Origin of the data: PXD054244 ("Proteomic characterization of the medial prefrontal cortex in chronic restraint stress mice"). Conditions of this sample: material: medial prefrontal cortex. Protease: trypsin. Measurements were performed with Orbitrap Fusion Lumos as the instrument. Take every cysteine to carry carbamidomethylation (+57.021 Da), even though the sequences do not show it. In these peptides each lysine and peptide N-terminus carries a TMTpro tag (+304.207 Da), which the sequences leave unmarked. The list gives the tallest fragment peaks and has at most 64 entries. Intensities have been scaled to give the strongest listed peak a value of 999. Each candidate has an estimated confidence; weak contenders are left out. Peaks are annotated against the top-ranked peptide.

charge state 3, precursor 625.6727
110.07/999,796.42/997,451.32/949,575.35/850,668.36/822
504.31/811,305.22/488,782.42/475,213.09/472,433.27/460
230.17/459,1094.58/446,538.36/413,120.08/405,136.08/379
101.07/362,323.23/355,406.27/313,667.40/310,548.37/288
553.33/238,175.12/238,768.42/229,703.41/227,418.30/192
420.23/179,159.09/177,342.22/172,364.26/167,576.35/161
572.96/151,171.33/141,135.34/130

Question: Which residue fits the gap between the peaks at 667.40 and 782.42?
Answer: The difference is 115.02, which corresponds to aspartate (D), residue mass 115.03.

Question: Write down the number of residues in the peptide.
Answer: A total of 11 residues.

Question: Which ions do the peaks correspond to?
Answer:
451.32: y1 +K
538.36: y2 +S
667.40: y3 +E
782.42: y4 +D
406.27: b1 +T
553.33: b2 +F
668.36: b3 +D
796.42: b4 +Q
768.42: a4
101.07: imm. Q
120.08: imm. F
305.22: intact tag

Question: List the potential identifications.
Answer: {"TFDQLSPDESK": "99%"}

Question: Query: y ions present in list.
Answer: y1, y2, y3 and y4.

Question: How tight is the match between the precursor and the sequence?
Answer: Theoretical m/z = 625.6712, thus error = +2.4 ppm.

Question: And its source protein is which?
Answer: Reticulocalbin-1 (Rcn1, Q05186), residues 65 to 75.

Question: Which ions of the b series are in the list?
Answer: b1, b2, b3 and b4.